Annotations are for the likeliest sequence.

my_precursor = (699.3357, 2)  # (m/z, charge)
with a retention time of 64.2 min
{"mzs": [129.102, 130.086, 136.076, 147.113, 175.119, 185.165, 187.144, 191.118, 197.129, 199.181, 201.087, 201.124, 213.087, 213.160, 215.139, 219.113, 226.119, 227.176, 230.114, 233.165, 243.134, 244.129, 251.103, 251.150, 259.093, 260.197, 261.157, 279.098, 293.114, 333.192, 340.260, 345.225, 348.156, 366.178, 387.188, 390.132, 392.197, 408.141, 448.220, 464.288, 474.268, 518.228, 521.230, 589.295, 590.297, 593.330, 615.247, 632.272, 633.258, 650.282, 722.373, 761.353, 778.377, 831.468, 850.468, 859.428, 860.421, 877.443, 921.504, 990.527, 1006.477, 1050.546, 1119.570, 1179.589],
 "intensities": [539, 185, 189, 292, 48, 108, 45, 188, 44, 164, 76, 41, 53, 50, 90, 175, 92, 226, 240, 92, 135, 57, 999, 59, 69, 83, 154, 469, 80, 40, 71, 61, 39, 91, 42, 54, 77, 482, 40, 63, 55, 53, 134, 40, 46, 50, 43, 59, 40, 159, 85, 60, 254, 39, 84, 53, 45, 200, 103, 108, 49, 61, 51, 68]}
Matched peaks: 147.11: y1 +K; 261.16: y2 +N; 392.20: y3 +M; 650.28: y5 +EE; 778.38: y6 +K; 990.53: y8 +LV; 1119.57: y9 +E; 279.10: b2 +DY; 408.14: b3 +E; 521.23: b4 +L; 1006.48: b8; 129.10: y1-H2O; 130.09: y1-NH3; 244.13: y2-NH3; 632.27: y5-H2O; 633.26: y5-NH3; 761.35: y6-NH3; 860.42: y7-NH3; 390.13: b3-H2O; 859.43: b7-H2O; 251.10: a2; 185.17: int. LV-CO; 213.16: int. LV; 215.14: int. EL-CO; 243.13: int. EL; 259.09: int. EE; 293.11: int. YE; 387.19: int. KEE; 518.23: int. KEEM; 136.08: immonium Y
Peptide call: DYELVKEEMNK
Confidence: 0.99
Molecular formula: C60H96N14O22S
Precursor mass error: +1.7 ppm
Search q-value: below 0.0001
From protein: Bifunctional purine biosynthesis protein PurH (purH, D5RA24)
Protein positions: 148-158
Neutral mass: 1396.657 Da
Order not shown by the fragments: D1-Y2
Probable second peptide in the scan: FAEEAKEEGFLK (2+), giving 219.11: b2; 260.20: y2; 348.16: b3; 464.29: y4; 593.33: y5; 722.37: y6; 850.47: y7; 921.50: y8; 1050.55: y9; 1179.59: y10

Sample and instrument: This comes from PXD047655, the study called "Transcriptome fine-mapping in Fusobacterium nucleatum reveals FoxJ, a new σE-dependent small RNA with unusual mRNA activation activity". Source species: Fusobacterium nucleatum subsp. nucleatum ATCC 23726. Conditions of this sample: strain: ATCC 23726; material: cells; genome: NZ_CP028109.1. Protease used: trypsin. Fragmentation was carried out by HCD, with Orbitrap Fusion as the instrument.